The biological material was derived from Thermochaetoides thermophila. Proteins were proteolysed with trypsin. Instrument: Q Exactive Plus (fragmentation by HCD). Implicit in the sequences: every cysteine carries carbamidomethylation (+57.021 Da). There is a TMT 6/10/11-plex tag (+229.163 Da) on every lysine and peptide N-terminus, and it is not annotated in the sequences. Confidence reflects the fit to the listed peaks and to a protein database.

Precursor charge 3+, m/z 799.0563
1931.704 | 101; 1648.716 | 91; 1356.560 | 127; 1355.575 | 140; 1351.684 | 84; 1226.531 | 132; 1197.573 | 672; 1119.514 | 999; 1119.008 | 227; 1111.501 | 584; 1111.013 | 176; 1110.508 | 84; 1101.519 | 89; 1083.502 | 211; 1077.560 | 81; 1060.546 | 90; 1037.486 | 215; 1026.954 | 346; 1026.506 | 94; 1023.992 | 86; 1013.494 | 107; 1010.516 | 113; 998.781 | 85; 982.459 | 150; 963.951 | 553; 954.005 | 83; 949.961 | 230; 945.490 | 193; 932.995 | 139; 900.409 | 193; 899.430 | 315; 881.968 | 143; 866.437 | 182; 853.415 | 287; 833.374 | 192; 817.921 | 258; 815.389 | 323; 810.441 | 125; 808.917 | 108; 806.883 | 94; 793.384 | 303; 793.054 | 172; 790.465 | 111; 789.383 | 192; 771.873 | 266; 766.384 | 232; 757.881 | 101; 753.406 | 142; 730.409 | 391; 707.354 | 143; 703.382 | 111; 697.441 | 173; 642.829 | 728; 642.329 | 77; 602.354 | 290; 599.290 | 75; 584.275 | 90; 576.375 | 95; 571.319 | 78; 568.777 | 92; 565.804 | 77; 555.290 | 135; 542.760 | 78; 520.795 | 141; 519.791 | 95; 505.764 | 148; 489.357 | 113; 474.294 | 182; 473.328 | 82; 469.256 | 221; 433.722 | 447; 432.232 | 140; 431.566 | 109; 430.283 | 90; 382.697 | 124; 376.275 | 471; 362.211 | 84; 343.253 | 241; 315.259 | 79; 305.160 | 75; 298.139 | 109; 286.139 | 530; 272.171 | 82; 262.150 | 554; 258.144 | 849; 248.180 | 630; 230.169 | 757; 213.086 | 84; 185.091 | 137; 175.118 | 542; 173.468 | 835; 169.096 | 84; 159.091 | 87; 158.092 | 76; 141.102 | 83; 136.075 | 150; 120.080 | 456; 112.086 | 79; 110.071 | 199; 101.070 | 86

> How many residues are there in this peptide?
Number of residues: 18.

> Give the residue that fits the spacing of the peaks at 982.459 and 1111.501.
The distance between the peaks is 129.042, which fits the residue mass of glutamate (E), 129.043.

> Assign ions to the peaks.
175.118 (y1) | 469.256 (y3) | 766.384 (y6) | 853.415 (y7) | 982.459 (y8) | 1111.501 (y9) | 1226.531 (y10) | 1355.575 (y11) | 833.374 (y14 2+) | 1026.954 (y17 2+) | 343.253 (b1) | 474.294 (b2) | 602.354 (b3) | 730.409 (b4) | 520.795 (b7 2+) | 642.829 (b9 2+) | 707.354 (b10 2+) | 771.873 (b11 2+) | 815.389 (b12 2+) | 899.430 (b14 2+) | 963.951 (b15 2+) | 1037.486 (b16 2+) | 1111.013 (b17 2+) | 158.092 (y1-NH3) | 305.160 (y2-NH3) | 1648.716 (y14-NH3) | 810.441 (b5-NH3) | 315.259 (a1) | 793.054 (precursor-H2O 3+) | 793.384 (precursor-NH3 3+) | 298.139 (internal PAE) | 101.070 (imm. Q) | 112.086 (imm. R-NH3) | 120.080 (imm. F) | 230.169 (tag ion)

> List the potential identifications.
  LMQQPGREDEESPAEFFR | 0.99

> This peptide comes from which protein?
Phosphoribosylaminoimidazole-succinocarboxamide synthase (CTHT_0014190, G0S1N0, Chaetomium thermophilum), residues 848 to 865.